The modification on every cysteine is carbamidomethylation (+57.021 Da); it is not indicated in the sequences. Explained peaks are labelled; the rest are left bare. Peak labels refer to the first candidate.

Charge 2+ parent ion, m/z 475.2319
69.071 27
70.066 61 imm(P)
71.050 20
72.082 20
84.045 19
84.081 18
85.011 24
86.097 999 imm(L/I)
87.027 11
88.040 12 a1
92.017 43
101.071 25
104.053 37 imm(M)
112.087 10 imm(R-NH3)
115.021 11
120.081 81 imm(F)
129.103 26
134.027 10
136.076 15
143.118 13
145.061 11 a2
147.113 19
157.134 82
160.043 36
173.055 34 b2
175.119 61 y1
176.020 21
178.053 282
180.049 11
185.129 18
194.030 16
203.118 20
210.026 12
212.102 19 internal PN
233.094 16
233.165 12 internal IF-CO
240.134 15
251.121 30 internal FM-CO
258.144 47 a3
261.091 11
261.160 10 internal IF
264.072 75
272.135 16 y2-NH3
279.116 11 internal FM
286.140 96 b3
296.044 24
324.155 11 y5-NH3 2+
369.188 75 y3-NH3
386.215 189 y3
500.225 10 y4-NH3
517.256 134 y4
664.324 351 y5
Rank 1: DGIFMPNR
Probability correct: 99%
Modifications: none; Theoretical neutral mass: 948.4487 Da; Matched intensity: 71%; Source protein: Uncharacterized protein (LtaPh_3618400, A0A640KW77); Protein positions: 322-329; Observed mass: 948.449 Da

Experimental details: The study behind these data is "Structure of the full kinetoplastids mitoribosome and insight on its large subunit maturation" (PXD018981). The study covers Leishmania tarentolae and Trypanosoma cruzi cruzi. The peptides come from proteins digested with trypsin. The mass spectrometer used for acquisition was Q Exactive.